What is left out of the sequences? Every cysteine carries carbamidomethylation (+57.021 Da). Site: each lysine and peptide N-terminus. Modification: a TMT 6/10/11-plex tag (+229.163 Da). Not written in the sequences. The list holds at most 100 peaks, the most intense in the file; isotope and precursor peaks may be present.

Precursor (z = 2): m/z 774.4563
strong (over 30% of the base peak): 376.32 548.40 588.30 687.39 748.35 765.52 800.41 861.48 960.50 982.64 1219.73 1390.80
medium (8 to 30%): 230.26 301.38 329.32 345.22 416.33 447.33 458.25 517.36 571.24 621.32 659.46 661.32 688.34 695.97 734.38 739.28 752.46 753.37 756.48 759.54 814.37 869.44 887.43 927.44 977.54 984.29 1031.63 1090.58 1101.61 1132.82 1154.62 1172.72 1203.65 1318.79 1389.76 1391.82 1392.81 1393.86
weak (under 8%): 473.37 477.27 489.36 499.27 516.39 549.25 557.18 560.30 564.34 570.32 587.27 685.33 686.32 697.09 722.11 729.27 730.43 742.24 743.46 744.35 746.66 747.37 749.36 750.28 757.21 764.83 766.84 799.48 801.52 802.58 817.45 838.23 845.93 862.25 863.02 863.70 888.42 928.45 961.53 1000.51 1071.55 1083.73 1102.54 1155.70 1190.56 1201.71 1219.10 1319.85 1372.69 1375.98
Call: DLLNELGSTK
Confidence: 99%
Modifications: only the fixed ones
Bonds covered: 9 of 9
Protein match: WD repeat-containing protein 11 (Wdr11, Q8K1X1)
Measured neutral mass: 1546.898 Da
Annotated peaks: prec-H2O^2+ = 765.52, y1 = 376.32, y7-NH3 = 960.50, b5 = 814.37, y5 = 734.38, y4 = 621.32, b1 = 345.22, y7 = 977.54, b9-H2O = 1154.62, b6 = 927.44, b3 = 571.24, y9 = 1203.65, b9 = 1172.72, y8 = 1090.58, b2 = 458.25, y3 = 564.34, b4 = 685.33, y7-NH3 iso1 = 961.53, b8 = 1071.55, y7^2+ = 489.36, y2 = 477.27, b6 iso1 = 928.45

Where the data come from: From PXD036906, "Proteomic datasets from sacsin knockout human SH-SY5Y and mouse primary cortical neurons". The sample originates from Mus musculus. The sample was digested using trypsin. These are CID spectra. Fragment masses are of low resolution, good to about 0.5 m/z.